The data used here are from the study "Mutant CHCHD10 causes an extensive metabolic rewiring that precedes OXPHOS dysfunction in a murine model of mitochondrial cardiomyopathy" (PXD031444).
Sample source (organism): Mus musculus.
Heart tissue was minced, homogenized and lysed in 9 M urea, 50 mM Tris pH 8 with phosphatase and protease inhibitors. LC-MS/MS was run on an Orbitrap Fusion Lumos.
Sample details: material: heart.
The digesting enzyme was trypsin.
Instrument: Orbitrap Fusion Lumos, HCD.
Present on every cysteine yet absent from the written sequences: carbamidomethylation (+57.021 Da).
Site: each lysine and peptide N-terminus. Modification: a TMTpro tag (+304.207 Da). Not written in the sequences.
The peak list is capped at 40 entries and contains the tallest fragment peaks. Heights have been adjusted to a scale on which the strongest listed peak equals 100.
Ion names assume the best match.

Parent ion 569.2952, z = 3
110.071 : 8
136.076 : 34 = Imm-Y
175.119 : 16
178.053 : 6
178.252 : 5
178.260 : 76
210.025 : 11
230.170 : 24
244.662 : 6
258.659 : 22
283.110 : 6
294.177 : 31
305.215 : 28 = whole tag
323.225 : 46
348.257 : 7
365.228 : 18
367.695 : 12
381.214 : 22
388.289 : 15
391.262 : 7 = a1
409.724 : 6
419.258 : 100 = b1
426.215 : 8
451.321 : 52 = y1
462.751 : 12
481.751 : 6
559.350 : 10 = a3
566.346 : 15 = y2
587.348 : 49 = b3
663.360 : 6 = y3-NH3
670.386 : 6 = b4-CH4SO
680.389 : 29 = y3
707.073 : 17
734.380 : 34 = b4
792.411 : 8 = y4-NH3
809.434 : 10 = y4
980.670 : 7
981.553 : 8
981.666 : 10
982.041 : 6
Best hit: NPAM[+15.9949]YENDK (0.99)
Modifications: oxidation on M4
Molecular formula: C61[13C]14H118N14[15N]4O24S
Calculated monoisotopic mass: 1704.8638 Da
Backbone bonds with an ion: 7 of 8
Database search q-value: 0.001
Precursor neutral mass: 1704.864 Da